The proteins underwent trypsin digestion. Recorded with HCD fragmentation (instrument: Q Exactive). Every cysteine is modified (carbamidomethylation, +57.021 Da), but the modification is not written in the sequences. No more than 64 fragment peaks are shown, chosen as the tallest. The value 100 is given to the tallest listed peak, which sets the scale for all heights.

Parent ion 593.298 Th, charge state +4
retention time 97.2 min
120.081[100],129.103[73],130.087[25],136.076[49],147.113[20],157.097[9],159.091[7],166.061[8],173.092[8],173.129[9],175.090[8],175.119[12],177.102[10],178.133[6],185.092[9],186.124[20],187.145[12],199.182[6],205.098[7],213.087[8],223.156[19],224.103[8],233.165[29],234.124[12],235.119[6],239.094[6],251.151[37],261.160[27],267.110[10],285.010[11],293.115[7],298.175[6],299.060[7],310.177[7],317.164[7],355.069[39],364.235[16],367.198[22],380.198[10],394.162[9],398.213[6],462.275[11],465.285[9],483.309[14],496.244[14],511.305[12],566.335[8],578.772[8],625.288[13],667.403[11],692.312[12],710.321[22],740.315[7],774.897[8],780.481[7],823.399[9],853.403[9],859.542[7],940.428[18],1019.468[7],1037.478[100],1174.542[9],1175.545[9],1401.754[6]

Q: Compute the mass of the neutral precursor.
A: It comes to 2369.163 Da, via (m/z − 1.00728) × 4.

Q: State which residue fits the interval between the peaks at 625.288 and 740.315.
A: The distance between the peaks is 115.027, which fits the residue mass of aspartate (D), 115.027.

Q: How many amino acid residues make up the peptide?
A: It contains 20 residues.

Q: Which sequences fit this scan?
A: MGKYETIFILHPSLDEEGYK
Probability: 0.99

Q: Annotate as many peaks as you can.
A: immonium F = 120.081 | y1-H2O = 129.103 | y1-NH3 = 130.087 | immonium Y = 136.076 | y1 = 147.113 | internal PS-CO = 157.097 | internal PS = 185.092 | internal GK = 186.124 | internal LH-CO = 223.156 | internal IF-CO = 233.165 | internal HP = 235.119 | internal LH = 251.151 | internal IF = 261.160 | internal YE = 293.115 | internal PSL = 298.175 | y2 = 310.177 | b3 = 317.164 | internal ILH = 364.235 | y3 = 367.198 | internal YET = 394.162 | y4 = 496.244 | internal FILH = 511.305 | y10-H2O++ = 578.772 | y5 = 625.288 | b6-H2O = 692.312 | b6 = 710.321 | y6 = 740.315 | b7 = 823.399 | y7 = 853.403 | y8 = 940.428 | y9-H2O = 1019.468 | y9 = 1037.478 | y10 = 1174.542 | y10 isotope = 1175.545